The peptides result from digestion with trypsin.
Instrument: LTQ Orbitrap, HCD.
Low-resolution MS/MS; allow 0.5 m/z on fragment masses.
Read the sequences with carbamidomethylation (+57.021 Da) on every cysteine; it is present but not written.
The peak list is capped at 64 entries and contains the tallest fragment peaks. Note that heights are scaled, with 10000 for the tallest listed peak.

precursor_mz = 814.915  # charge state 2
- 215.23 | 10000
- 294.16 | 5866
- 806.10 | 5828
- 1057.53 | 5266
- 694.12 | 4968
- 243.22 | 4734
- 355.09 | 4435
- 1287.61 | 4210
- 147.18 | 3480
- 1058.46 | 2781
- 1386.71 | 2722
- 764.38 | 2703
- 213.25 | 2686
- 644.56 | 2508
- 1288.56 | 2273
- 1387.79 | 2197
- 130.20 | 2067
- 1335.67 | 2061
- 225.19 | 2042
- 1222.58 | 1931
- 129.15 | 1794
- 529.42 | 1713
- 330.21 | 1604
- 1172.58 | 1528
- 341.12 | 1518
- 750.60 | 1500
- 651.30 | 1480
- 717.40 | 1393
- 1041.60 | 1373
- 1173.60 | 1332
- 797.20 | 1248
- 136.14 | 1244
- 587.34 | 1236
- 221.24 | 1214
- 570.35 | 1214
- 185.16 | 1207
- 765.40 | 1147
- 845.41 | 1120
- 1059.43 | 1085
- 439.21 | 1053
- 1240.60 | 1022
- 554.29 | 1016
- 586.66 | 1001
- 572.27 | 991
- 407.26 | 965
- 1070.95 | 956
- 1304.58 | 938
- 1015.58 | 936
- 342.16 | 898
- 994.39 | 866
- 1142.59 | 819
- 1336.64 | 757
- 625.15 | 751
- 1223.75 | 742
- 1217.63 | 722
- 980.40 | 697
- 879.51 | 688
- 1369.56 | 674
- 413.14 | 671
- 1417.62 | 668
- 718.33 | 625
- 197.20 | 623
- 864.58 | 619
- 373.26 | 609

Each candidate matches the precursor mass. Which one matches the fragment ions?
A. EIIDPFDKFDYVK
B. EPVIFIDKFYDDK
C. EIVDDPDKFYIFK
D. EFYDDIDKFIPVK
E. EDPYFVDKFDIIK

Final answer: C, EIVDDPDKFYIFK. Count the b and y ions that match: 5 for A, 4 for B, 21 for C, 4 for D and 8 for E.

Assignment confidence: confident, 99%
Labelled peaks: y1 at 147.18; y2 at 294.16; y3 at 407.26; y4 at 570.35; y5 at 717.40; y6 at 845.41; y8 at 1057.53; y8^2 at 529.42; y9 at 1172.58; y10 at 1287.61; y10^2 at 644.56; y11 at 1386.71; y11^2 at 694.12; y12^2 at 750.60; b2 at 243.22; b5 at 572.27; b10 at 1222.58; b11 at 1335.67; y1-H2O at 129.15; y1-NH3 at 130.20; y11-NH3 at 1369.56; b2-H2O at 225.19; b4-H2O at 439.21; b5-H2O at 554.29; b6-H2O at 651.30; b9-H2O at 1041.60; a2 at 215.23; precursor-H2O^2 at 806.10; Imm-Y at 136.14; y5 13C at 718.33; y8 13C at 1058.46; y9 13C at 1173.60; b10 13C at 1223.75; y10 13C at 1288.56; b11 13C at 1336.64; y11 13C at 1387.79